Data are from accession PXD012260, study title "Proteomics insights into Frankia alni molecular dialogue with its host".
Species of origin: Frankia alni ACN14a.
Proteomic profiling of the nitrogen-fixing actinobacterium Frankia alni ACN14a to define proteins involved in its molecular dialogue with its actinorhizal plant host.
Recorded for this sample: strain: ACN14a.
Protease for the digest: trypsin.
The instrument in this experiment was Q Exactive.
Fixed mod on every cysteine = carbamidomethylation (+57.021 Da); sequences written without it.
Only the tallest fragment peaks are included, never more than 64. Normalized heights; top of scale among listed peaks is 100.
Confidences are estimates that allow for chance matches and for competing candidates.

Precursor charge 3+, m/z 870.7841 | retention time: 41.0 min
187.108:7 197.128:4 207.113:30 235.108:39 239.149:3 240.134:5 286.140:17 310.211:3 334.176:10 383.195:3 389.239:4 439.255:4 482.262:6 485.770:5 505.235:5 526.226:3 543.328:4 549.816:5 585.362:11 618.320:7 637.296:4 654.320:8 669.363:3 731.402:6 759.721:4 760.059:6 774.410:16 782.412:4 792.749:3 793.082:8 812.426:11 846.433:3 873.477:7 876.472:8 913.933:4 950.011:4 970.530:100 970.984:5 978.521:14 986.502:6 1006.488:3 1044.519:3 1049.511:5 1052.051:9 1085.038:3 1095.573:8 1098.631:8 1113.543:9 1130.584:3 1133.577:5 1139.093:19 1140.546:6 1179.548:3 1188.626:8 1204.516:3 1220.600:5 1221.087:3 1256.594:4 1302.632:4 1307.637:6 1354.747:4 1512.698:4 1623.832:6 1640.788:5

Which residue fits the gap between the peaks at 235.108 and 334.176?
Between the peaks lies a gap of 99.068, matching valine (V), for which the residue mass is 99.068.

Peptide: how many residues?
25 residues long.

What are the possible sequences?
AYVSSFGFKGPDQQKPVGVLSGGER - 99%

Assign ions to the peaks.
970.530 -> y10; 235.108 -> b2; 207.113 -> a2; 1139.093 -> y22^2+; 774.410 -> y8; 978.521 -> y19^2+; 812.426 -> y16^2+; 334.176 -> b3; 1052.051 -> y20^2+; 1188.626 -> y23^2+; 1095.573 -> y21^2+; 1098.631 -> y11; 876.472 -> y17^2+; 793.082 -> y23^3+ 13C; 187.108 -> internal VS; 618.320 -> y6; 873.477 -> y9; 1623.832 -> y16; 760.059 -> y22^3+ 13C; 549.816 -> y11^2+; 505.235 -> y5; 485.770 -> y10^2+; 1640.788 -> b15; 950.011 -> y18^2+; 637.296 -> b6-H2O; 1256.594 -> b12; 197.128 -> internal PV; 1354.747 -> y13; 759.721 -> y22^3+; 1512.698 -> b14; 792.749 -> y23^3+; 1044.519 -> b10; 669.363 -> y13-NH3^2+; 1130.584 -> y22-NH3^2+